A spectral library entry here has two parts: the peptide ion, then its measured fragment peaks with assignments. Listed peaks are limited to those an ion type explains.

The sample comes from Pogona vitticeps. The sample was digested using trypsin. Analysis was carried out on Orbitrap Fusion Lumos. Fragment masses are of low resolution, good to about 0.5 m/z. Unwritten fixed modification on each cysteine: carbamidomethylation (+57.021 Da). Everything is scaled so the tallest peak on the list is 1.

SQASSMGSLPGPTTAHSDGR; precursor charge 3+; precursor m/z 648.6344
[1095.55] 1.000 y11
[548.70] 0.891 y11^2
[216.28] 0.216 b2
[677.18] 0.188 y14^2
[743.46] 0.174 y7
[998.53] 0.163 y10
[287.32] 0.129 b3
[471.45] 0.128 y9^2
[844.41] 0.124 y8
[829.64] 0.111 y17^2
[499.78] 0.105 y10^2
[571.44] 0.095 y5
[820.60] 0.082 y17-H2O^2
[539.49] 0.081 y11-H2O^2
[232.27] 0.078 y2
[941.53] 0.071 y9
[604.89] 0.070 y12^2
[726.36] 0.067 y7-NH3
Confidence: 0.99